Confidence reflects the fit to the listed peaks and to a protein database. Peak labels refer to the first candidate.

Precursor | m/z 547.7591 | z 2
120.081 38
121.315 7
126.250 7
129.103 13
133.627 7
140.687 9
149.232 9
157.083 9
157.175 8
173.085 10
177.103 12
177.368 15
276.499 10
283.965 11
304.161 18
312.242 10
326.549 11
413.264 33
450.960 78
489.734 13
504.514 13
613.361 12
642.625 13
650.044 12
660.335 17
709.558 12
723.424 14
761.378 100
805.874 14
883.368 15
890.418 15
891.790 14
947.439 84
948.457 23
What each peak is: 304.16 (y2 +ER), 660.34 (y5 +LQD), 761.38 (y6 +T), 890.42 (y7 +E), 947.44 (y8 +G), 177.10 (a2), 120.08 (imm F)
Call: FGETLQDER
P(correct): 0.99
Runners-up: none
Cleavages seen: 5 of 8; Order not shown by the fragments: L5-D7, E8-R9

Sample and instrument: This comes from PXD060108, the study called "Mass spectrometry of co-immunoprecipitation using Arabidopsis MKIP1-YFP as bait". The sample was prepared from Arabidopsis thaliana. Sample details: strain: Col-0; extract: anti-YFP co-immunoprecipitate. Digest: trypsin. Source instrument: Q Exactive. Peaks come from MaxQuant's processed lists, in which most multiply charged fragments are given as 1+.